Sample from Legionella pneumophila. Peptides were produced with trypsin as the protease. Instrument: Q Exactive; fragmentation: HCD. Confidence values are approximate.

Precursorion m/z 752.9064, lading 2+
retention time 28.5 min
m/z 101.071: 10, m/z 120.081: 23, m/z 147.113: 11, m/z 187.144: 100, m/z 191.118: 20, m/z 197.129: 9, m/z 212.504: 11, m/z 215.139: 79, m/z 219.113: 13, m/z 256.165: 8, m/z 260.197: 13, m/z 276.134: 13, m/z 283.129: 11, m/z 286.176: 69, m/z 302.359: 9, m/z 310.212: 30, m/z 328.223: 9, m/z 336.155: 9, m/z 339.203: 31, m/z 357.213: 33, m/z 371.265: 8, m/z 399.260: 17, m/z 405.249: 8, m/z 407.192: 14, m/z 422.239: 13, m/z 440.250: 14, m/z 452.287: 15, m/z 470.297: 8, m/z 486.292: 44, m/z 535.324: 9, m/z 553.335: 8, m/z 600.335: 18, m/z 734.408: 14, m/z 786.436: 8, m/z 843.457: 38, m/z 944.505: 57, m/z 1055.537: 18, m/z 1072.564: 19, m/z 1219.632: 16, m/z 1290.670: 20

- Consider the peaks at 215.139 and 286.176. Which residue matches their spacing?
  Gap 71.037: alanine (A), residue mass 71.037.

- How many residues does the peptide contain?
  Number of residues: 14.

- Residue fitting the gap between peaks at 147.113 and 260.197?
  The spacing of 113.084 matches leucine or isoleucine (L/I), whose residue mass is 113.084.

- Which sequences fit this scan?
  {"TIAFQTGSVNPEIK": 0.99}

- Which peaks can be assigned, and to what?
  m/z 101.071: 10 Imm-Q, m/z 120.081: 23 Imm-F, m/z 147.113: 11 y(1), m/z 187.144: 100 a(2), m/z 191.118: 20 internal AF-CO, m/z 197.129: 9 b(2)-H2O, m/z 212.504: 11 unassigned, m/z 215.139: 79 b(2), m/z 219.113: 13 internal AF, m/z 256.165: 8 unassigned, m/z 260.197: 13 y(2), m/z 276.134: 13 internal FQ, m/z 283.129: 11 unassigned, m/z 286.176: 69 b(3), m/z 302.359: 9 unassigned, m/z 310.212: 30 unassigned, m/z 328.223: 9 unassigned, m/z 336.155: 9 unassigned, m/z 339.203: 31 unassigned, m/z 357.213: 33 unassigned, m/z 371.265: 8 unassigned, m/z 399.260: 17 unassigned, m/z 405.249: 8 unassigned, m/z 407.192: 14 unassigned, m/z 422.239: 13 unassigned, m/z 440.250: 14 unassigned, m/z 452.287: 15 unassigned, m/z 470.297: 8 unassigned, m/z 486.292: 44 y(4), m/z 535.324: 9 unassigned, m/z 553.335: 8 unassigned, m/z 600.335: 18 y(5), m/z 734.408: 14 unassigned, m/z 786.436: 8 y(7), m/z 843.457: 38 y(8), m/z 944.505: 57 y(9), m/z 1055.537: 18 y(10)-NH3, m/z 1072.564: 19 y(10), m/z 1219.632: 16 y(11), m/z 1290.670: 20 y(12)